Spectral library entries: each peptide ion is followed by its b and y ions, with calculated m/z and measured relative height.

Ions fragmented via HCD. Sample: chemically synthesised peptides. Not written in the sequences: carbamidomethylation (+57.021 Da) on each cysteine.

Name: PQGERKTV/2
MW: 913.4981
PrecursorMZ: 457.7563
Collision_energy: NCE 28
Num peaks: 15
118.0863 10 y1
219.1339 50 y2
226.1186 300 b2
283.1401 20 b3
347.2289 20 y3
348.6930 70 b6 2+
399.2169 160 b7 2+
409.2299 180 y7 2+
412.1827 20 b4
503.3300 70 y4
568.2838 20 b5
632.3726 30 y5
689.3940 999 y6
696.3787 90 b6
817.4526 619 y7

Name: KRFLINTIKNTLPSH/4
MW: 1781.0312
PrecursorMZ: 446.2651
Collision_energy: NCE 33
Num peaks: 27
156.0768 999 y1
170.5844 40 y3 2+
243.1088 230 y2
273.1815 40 b4 2+
285.2033 10 b2
329.7236 30 b5 2+
340.1616 579 y3
386.7451 20 b6 2+
398.7192 30 y7 2+
432.2718 20 b3
437.2689 40 b7 2+
443.9382 20 b11 3+
453.2456 50 y4
455.2613 10 y8 2+
493.8109 20 b8 2+
545.3558 70 b4
554.2933 50 y5
557.8584 20 b9 2+
562.8066 20 y10 2+
614.8799 20 b10 2+
658.4399 30 b5
665.4037 30 b11 2+
668.3362 30 y6
772.4828 10 b6
796.4312 20 y7
873.5305 20 b7
986.6146 20 b8

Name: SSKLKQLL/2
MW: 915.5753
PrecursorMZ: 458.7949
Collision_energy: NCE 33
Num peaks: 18
132.1019 999 y1
175.0713 619 b2
245.1860 699 y2
272.6763 50 b5 2+
303.1663 330 b3
336.7056 559 b6 2+
371.7629 500 y6 2+
373.2445 220 y3
393.2476 699 b7 2+
415.2789 410 y7 2+
416.2504 879 b4
501.3395 669 y4
544.3453 529 b5
614.4236 689 y5
672.4039 809 b6
742.5186 529 y6
785.4880 290 b7
829.5505 90 y7

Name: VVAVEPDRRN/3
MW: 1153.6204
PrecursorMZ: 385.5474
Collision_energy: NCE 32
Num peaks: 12
133.0608 30 y1
199.1441 140 b2
223.1351 290 y3 2+
270.1812 50 b3
289.1619 30 y2
329.1750 330 y5 2+
393.6963 60 y6 2+
443.2305 90 y7 2+
445.2630 100 y3
478.7491 999 y8 2+
528.2833 370 y9 2+
657.3427 40 y5

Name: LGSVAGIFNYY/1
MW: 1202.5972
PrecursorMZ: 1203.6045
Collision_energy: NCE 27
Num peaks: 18
171.1128 10 b2
258.1448 30 b3
345.1445 160 y2
357.2133 40 b4
428.2504 160 b5
459.1874 150 y3
485.2718 549 b6
598.3559 699 b7
606.2559 260 y4
719.3399 90 y5
745.4243 360 b8
776.3614 240 y6
847.3985 420 y7
859.4672 460 b9
946.4669 70 y8
1022.5306 999 b10
1033.4989 60 y9
1090.5204 20 y10